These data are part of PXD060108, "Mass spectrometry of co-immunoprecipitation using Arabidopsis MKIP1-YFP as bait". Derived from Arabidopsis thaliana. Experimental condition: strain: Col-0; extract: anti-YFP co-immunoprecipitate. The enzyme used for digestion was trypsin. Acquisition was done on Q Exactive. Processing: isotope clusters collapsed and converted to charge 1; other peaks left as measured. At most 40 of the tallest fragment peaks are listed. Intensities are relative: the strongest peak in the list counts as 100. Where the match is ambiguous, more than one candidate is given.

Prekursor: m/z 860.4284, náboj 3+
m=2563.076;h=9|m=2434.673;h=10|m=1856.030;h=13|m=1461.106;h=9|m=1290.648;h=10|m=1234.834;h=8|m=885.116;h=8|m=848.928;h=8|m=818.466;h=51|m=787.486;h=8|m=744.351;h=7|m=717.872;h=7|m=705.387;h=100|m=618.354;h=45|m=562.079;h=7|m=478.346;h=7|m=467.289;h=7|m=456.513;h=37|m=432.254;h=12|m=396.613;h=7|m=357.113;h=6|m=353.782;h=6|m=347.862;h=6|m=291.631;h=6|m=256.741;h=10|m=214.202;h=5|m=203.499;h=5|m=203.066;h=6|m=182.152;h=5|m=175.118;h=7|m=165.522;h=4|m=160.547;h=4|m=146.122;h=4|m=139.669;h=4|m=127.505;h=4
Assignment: DSVGSAADVSSSILDDELLSSVSAVR
Confidence in the match: 90%
Mods: none
Molecular formula: C106H179N29O45
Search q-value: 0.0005
Order not fixed by the main ion series: D1-S2, V3-L14, D15-L18, S21-V22, S23-V25
Assigned peaks:
y1	175.118
y4	432.254
y6	618.354
y7	705.387
y8	818.466
y12	1290.648
b2	203.066